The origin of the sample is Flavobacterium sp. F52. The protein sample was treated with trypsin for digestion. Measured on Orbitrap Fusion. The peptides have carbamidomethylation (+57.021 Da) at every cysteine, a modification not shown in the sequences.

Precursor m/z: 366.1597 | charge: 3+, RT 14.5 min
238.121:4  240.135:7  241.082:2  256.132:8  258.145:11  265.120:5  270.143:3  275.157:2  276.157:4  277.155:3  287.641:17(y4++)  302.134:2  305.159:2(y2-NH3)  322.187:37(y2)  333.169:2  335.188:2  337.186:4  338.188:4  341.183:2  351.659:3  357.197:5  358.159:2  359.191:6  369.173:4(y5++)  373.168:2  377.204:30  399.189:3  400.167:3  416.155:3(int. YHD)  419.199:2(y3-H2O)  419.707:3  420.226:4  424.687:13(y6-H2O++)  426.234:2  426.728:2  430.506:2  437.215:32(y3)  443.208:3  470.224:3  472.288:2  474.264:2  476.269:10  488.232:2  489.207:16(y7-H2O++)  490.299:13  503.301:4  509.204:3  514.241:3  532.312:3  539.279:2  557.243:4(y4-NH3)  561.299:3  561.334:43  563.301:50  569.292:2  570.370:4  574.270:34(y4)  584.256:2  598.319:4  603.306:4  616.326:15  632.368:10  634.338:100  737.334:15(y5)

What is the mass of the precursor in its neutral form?
1095.457 Da, obtained as 3 × (m/z − 1.00728).

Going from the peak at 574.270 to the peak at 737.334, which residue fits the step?
A residue mass of 163.063, that of tyrosine (Y), matches the observed gap of 163.064.

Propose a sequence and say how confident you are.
{"TEEYHDFR": "99%"}